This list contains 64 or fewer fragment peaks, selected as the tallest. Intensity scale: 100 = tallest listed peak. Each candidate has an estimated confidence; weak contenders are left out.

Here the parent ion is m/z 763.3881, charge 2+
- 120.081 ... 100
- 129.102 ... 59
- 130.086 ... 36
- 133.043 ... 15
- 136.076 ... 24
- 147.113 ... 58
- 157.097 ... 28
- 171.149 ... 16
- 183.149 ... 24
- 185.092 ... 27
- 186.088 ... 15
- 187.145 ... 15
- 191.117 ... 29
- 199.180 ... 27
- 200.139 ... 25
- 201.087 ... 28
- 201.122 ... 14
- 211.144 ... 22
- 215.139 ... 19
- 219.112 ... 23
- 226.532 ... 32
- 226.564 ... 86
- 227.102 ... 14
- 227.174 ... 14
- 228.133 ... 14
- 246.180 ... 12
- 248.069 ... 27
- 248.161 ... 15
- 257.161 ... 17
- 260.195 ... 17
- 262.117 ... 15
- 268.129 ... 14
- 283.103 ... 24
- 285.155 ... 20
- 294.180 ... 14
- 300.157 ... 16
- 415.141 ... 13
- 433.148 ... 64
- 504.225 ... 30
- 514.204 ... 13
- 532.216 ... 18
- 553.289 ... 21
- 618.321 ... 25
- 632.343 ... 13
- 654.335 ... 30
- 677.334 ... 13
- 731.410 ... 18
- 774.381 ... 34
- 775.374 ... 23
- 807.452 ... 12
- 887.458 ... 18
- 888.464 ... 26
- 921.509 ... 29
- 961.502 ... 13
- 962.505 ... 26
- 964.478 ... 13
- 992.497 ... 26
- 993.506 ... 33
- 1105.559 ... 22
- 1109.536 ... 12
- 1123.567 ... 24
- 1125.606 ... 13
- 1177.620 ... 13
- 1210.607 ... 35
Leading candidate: FAPSW(ox)NEFLTAVK (0.90)
Formula: C73H104N16O20
Calculated mass: 1524.7613 Da
Precursor mass error: +0.2 ppm
Matched intensity: 31%
Bonds covered: 7 of 12
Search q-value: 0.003
Protein: Carbohydrate ABC transporter substrate-binding protein, CUT1 family (Ferpe_0815, H9UBN8)
Organism: Fervidobacterium pennivorans
Precursor neutral mass: 1524.762 Da
Fragment ions: 120.081 [imm F] | 129.102 [y1-H2O] | 130.086 [y1-NH3] | 147.113 [y1] | 191.117 [a2] | 219.112 [b2] | 246.180 [y2] | 553.289 [y9-H2O 2+] | 654.335 [y11 2+] | 807.452 [y7] | 921.509 [y8] | 1105.559 [y9-H2O] | 1123.567 [y9] | 1210.607 [y10]

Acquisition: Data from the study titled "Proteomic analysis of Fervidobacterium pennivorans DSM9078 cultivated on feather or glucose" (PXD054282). Sampled organism(s): Fervidobacterium pennivorans DSM 9078. Sample details: strain: DSM 9078; genome: CP003260. Proteolytic enzyme: trypsin. Spectra were acquired on Orbitrap Exploris 480.